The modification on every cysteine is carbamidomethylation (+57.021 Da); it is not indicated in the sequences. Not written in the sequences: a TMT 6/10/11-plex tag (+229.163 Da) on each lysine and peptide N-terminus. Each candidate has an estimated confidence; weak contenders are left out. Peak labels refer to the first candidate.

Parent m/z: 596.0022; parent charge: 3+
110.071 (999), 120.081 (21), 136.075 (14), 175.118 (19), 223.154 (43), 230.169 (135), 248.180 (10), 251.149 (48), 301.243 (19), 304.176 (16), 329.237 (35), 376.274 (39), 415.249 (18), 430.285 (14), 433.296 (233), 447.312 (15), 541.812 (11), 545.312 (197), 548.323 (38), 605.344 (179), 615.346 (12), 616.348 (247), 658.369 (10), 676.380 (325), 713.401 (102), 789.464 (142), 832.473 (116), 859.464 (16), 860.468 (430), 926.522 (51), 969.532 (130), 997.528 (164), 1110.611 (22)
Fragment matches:
- immonium H, 110.071
- immonium F, 120.081
- int. HL-CO, 223.154
- cleaved tag, 230.169
- int. HL, 251.149
- a(1), 301.243
- b(1), 329.237
- y(1), 376.274
- b(2), 430.285
- y(2), 433.296
- b(3), 545.312
- y(3), 548.323
- y(4), 605.344
- b(4), 616.348
- y(5)-H2O, 658.369
- y(5), 676.380
- b(5), 713.401
- y(6), 789.464
- a(6), 832.473
- b(6), 860.468
- y(7), 926.522
- a(7), 969.532
- b(7), 997.528
- b(8), 1110.611
Peptide candidates:
1. VTDAPFHLAGDGK 0.99
Modifications: only the fixed ones
Theoretical neutral mass: 1784.9827 Da
Mass error: +1.2 ppm
Share of listed intensity explained: 97%
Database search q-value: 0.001
Source protein: Integrin beta (NEMVEDRAFT_v1g91193, A7RRW0)
Location: 228-240
Protein's organism: Nematostella vectensis
Observed mass: 1784.985 Da
Cleavage: one end was not made by the enzyme
Stretches of unproven order: none

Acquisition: Sample from Nematostella vectensis. Recorded for this sample: material: decellularized mesoglea (extracellular matrix). Proteins were proteolysed with trypsin. Measurements were performed with Q Exactive as the instrument.